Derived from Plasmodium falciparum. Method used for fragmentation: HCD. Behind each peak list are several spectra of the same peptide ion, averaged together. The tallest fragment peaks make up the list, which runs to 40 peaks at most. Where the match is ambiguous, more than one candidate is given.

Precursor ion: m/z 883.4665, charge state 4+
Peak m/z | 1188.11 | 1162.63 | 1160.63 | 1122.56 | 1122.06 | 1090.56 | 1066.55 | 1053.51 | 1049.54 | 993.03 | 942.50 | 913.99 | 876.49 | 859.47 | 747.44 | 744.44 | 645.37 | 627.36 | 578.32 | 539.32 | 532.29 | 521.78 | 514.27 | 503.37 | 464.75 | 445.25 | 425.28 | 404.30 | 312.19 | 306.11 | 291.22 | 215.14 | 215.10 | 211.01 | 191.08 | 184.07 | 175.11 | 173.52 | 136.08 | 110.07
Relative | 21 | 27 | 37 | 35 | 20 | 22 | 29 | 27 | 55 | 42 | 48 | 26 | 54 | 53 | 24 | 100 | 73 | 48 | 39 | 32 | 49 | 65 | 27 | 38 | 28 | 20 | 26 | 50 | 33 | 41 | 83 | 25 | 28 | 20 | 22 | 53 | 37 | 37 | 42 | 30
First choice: [iTRAQ4plex]-TAQSIVDWLLQM[Oxidation]TGPVFSHVEGNIEDVLK[iTRAQ4plex]
Match confidence: fair
Other contenders: [iTRAQ4plex]-TAQSIVDW[Oxidation]LLQMTGPVFSHVEGNIEDVLK[iTRAQ4plex] - speculative
What each peak is, taking the likeliest candidate: Imm-H at 110.07, int VD at 215.10, y1 at 291.22, int M[Oxidation]TG at 306.11, y2 at 404.30, b3 at 445.25, y3 at 503.37, b4-18 at 514.27, b4 at 532.29, b5-18 at 627.36, b5 at 645.37, b6 at 744.44, y5 at 747.44, b7 at 859.47, y15(2+) at 913.99, y16(2+) at 942.50, y17(2+) at 993.03, y18(2+) at 1066.55, y19-17(2+) at 1122.06, y19-17(2+) 13C at 1122.56, y9 at 1160.63